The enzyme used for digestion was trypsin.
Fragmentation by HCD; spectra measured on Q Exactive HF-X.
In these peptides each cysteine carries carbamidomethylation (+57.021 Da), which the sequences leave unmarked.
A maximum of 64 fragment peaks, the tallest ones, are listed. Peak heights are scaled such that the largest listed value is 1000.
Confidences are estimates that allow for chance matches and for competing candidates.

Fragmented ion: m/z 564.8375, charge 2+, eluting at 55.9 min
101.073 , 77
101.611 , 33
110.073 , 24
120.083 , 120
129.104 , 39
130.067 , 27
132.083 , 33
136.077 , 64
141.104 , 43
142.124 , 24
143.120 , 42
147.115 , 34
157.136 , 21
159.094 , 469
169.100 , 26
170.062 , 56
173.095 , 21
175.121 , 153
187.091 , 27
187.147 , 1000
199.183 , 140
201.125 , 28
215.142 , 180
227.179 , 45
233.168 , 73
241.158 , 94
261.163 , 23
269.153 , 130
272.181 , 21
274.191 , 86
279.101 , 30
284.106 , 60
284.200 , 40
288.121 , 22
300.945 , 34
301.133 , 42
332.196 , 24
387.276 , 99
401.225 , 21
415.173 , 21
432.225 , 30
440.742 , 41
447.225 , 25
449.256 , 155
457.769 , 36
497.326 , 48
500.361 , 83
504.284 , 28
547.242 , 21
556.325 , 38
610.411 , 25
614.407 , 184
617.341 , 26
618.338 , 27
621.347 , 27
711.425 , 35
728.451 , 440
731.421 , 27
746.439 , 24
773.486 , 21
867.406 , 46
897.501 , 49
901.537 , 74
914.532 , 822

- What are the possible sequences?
  #1 TLWNNLLVR [confident, 99%]

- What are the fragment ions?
  159.09 is imm. W | 175.12 is y1 | 187.15 is a2 | 199.18 is int(LL-CO) | 215.14 is b2 | 227.18 is int(LL) | 274.19 is y2 | 301.13 is int(WN) | 387.28 is y3 | 401.23 is b3 | 449.26 is y7-NH3^2 | 457.77 is y7^2 | 500.36 is y4 | 556.33 is prec-NH3^2 | 614.41 is y5 | 711.43 is y6-NH3 | 728.45 is y6 | 897.50 is y7-NH3 | 914.53 is y7

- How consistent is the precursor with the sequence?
  Calculation gives m/z 564.8298, hence an error of +13.6 ppm.

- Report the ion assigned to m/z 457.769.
  The peak at m/z 457.769 is the ion y7^2, which here means the last 7 residues (WNNLLVR), charge 2+.